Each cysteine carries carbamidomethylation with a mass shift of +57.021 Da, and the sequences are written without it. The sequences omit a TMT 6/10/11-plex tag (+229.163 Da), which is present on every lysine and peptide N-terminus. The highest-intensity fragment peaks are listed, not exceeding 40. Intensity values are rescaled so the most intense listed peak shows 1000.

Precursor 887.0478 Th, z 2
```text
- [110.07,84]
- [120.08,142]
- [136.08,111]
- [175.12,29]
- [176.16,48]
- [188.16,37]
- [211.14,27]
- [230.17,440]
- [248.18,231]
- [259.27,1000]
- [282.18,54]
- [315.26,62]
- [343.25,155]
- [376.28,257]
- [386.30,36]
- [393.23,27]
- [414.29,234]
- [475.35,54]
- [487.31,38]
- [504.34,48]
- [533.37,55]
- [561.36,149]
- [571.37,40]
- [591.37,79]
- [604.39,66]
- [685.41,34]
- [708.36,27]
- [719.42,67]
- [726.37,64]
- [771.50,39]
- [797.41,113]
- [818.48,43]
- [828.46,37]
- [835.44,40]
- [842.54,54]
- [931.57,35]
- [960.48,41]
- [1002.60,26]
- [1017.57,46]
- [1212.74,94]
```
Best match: LAFPLAIVDEVK
Conf.: 99%
Monoisotopic mass: 1772.0854 Da
Mass error: -2.4 ppm
Source protein: Probable NADH-dependent flavin oxidoreductase YqiG (yqiG, P54524)
Residues: 199-210
Observed mass: 1772.081 Da
Stretches of unproven order: P4-L5
Peak assignments: imm(F) at 120.08, cleaved tag at 230.17, PLA internal at 282.18, a1 at 315.26, b1 at 343.25, y1 at 376.28, a2 at 386.30, b2 at 414.29, y2 at 475.35, a3 at 533.37, b3 at 561.36, y3 at 604.39, y4 at 719.42, b5 at 771.50, y5 at 818.48, b6 at 842.54, y6 at 931.57, y7 at 1002.60, y9 at 1212.74

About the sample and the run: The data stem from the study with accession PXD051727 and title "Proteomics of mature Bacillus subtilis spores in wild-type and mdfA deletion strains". Organism(s): Bacillus subtilis PY79. Sample details: strain: PY79; material: mature spores; extract: high pH reversed-phase peptide fraction; fraction: 6. Digest: trypsin. The measurements were made on Orbitrap Fusion.